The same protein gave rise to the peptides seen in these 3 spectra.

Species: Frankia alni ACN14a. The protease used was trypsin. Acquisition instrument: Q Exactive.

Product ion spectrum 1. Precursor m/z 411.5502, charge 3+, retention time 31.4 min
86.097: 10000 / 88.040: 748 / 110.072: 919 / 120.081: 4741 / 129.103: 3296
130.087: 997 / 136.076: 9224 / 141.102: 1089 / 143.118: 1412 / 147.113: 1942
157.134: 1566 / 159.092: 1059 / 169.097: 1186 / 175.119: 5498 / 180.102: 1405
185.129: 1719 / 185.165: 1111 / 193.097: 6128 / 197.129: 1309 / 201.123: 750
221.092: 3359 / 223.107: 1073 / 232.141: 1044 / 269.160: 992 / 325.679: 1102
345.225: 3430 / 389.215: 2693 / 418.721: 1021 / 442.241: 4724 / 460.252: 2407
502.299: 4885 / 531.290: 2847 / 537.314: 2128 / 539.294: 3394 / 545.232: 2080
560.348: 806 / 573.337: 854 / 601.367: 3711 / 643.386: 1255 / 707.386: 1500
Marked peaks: 175.119 is y1 +R | 232.141 is y2 +G | 345.225 is y3 +I | 460.252 is y4 +D | 531.290 is y5 +A | 442.241 is b4 | 539.294 is b5 +P | 86.097 is imm L/I | 88.040 is imm D | 136.076 is imm Y
Shortlist:
#1 RLGDPYADIGR [99%]

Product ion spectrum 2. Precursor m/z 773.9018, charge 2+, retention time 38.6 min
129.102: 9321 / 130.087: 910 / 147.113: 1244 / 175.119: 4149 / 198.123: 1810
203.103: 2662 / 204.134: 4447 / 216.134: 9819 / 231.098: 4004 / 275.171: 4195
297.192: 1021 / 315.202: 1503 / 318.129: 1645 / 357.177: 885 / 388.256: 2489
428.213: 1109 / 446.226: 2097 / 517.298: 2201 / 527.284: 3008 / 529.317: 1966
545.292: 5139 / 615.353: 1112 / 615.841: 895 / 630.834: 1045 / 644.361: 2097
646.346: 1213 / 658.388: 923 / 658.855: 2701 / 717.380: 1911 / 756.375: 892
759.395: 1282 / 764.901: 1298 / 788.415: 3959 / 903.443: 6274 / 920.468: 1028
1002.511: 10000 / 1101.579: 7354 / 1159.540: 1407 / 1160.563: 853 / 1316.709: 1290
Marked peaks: 147.113 is y1 +K | 204.134 is y2 +G | 275.171 is y3 +A | 388.256 is y4 +L | 517.298 is y5 +E | 646.346 is y6 +E | 717.380 is y7 +A | 788.415 is y8 +A | 903.443 is y9 +D | 1002.511 is y10 +V | 1101.579 is y11 +V | 1316.709 is y13 +SK | 658.855 is y13²⁺ | 231.098 is b2 +TE | 318.129 is b3 +S | 446.226 is b4 +K | 545.292 is b5 +V | 644.361 is b6 +V | 759.395 is b7 +D | 1159.540 is b11 | 129.102 is y1-H2O | 130.087 is y1-NH3 | 428.213 is b4-H2O | 527.284 is b5-H2O | 203.103 is a2 | 764.901 is prec-H2O²⁺ | 198.123 is SK-H2O internal | 216.134 is SK internal | 297.192 is SKV-H2O internal | 315.202 is SKV internal | 357.177 is VDAA internal
Shortlist:
#1 TESKVVDAAEELAGK [99%]

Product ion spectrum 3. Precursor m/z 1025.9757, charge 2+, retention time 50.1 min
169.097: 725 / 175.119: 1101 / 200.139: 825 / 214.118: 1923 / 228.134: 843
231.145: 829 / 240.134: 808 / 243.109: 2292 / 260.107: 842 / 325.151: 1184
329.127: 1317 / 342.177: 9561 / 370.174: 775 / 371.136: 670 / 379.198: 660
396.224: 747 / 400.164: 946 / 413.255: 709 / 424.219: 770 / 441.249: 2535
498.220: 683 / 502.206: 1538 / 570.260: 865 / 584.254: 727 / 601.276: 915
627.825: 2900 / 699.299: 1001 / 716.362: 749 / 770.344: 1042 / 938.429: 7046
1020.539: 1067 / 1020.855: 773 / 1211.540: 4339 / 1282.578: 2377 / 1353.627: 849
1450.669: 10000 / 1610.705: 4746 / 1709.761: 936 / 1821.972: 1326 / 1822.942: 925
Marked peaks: 570.260 is y4 | 699.299 is y5 +E | 770.344 is y6 +A | 938.429 is y8 +PA | 1211.540 is y10 +WS | 1282.578 is y11 +A | 1450.669 is y13 +PA | 1709.761 is y15 +VC[+57.0215] | 214.118 is b2 +VN | 342.177 is b3 +Q | 441.249 is b4 +V | 601.276 is b5 +C[+57.0215] | 325.151 is b3-NH3 | 424.219 is b4-NH3 | 584.254 is b5-NH3 | 169.097 is PA internal | 200.139 is QV-CO internal | 228.134 is QV internal | 240.134 is PAA internal | 243.109 is NQ internal | 260.107 is VC[+57.0215] internal | 329.127 is C[+57.0215]PA internal | 400.164 is C[+57.0215]PAA internal | 498.220 is PAAEE internal | 502.206 is NQVC[+57.0215] internal
Shortlist:
#1 VNQVC[+57.0215]PAAWSPAAEEYMK [99%]

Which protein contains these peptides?
Short-chain dehydrogenase, SDR family (FRAAL0321, Q0RTV1).

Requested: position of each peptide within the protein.
TESKVVDAAEELAGK (46-60), VNQVCPAAWSPAAEEYMK (190-207), RLGDPYADIGR (224-234).

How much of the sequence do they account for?
Out of 262 residues, 44; that is 17%.